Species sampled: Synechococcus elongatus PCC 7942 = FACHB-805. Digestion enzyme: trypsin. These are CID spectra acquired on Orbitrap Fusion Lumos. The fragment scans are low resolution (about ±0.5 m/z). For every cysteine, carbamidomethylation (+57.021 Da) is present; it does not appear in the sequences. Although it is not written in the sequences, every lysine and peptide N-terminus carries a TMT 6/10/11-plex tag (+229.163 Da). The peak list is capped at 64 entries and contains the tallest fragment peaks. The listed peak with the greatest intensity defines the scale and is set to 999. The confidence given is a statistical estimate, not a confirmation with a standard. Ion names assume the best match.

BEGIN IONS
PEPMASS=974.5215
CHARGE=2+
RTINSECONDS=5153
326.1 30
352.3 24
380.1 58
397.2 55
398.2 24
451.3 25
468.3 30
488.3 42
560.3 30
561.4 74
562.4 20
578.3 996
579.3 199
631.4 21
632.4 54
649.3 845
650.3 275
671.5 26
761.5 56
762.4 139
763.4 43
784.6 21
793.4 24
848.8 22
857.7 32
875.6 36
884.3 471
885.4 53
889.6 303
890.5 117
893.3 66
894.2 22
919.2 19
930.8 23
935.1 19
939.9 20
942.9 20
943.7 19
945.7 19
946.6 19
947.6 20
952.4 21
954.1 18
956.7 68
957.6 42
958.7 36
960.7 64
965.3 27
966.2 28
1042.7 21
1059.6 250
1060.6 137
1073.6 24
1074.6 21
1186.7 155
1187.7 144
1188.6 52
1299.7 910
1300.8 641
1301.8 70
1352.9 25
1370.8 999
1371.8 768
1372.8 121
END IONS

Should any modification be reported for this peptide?
None to report.

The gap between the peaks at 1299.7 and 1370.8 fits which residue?
The step is 71.1; alanine (A) has residue mass 71.0 and matches it.

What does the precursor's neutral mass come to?
In daltons, 1947.028, from (m/z − 1.00728) × 2.

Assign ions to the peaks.
578.3: y6; 649.3: y7; 762.4: y8; 875.6: y9; 1059.6: y11; 561.4: b3; 632.4: b4; 761.5: b5; 889.6: b6; 1073.6: b8; 1186.7: b9; 1299.7: b10; 1370.8: b11; 560.3: y6-H2O; 631.4: y7-H2O; 1352.9: b11-H2O; 562.4: b3 iso1; 579.3: y6 iso1; 650.3: y7 iso1; 763.4: y8 iso1; 890.5: b6 iso1; 1060.6: y11 iso1; 1300.8: b10 iso1; 1371.8: b11 iso1

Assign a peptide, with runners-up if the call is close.
  ALFAEQPSLIAPGGNAY (confidence 99%)

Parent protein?
C-phycocyanin beta subunit (cpcB1, P06539), residues 59 to 75.

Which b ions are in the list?
b3, b4, b5, b6, b8, b9, b10 and b11.